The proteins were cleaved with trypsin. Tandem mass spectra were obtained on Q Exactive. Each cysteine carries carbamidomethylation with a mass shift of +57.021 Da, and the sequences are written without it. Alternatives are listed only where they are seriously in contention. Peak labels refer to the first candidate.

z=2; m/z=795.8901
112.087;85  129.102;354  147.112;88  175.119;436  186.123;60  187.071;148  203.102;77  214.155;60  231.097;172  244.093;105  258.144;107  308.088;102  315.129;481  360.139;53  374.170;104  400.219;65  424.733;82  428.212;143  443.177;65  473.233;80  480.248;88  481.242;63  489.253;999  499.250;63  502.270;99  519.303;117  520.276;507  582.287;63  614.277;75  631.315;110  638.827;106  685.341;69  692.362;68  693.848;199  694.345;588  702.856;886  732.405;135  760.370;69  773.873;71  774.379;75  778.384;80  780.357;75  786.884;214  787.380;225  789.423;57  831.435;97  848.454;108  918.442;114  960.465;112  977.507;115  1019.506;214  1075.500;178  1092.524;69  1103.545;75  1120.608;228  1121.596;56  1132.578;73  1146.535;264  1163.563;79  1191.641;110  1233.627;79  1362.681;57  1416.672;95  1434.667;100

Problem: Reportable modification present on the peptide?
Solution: Nope.

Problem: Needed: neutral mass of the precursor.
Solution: 1589.766 Da, obtained as 2 × (m/z − 1.00728).

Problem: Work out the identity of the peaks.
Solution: 112.087 is imm. R-NH3; 175.119 is y1+; 187.071 is b2+; 244.093 is int DQ; 315.129 is b3+; 400.219 is a4+; 424.733 is y7++; 428.212 is b4+; 480.248 is y8-H2O++; 481.242 is b5-H2O+; 489.253 is y8++; 499.250 is b5+; 502.270 is y4-NH3+; 519.303 is y4+; 582.287 is y10++; 614.277 is b6+; 631.315 is y5-NH3+; 638.827 is y11++; 693.848 is y12-H2O++; 694.345 is y12-NH3++; 702.856 is y12++; 760.370 is y13++; 786.884 is precursor-H2O++; 787.380 is precursor-NH3++; 831.435 is y7-NH3+; 848.454 is y7+; 960.465 is y8-NH3+; 977.507 is y8+; 1075.500 is y9-NH3+; 1092.524 is y9+; 1146.535 is y10-NH3+; 1163.563 is y10+

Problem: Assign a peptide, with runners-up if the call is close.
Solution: ADQLADESLESTRR
Match probability: 0.99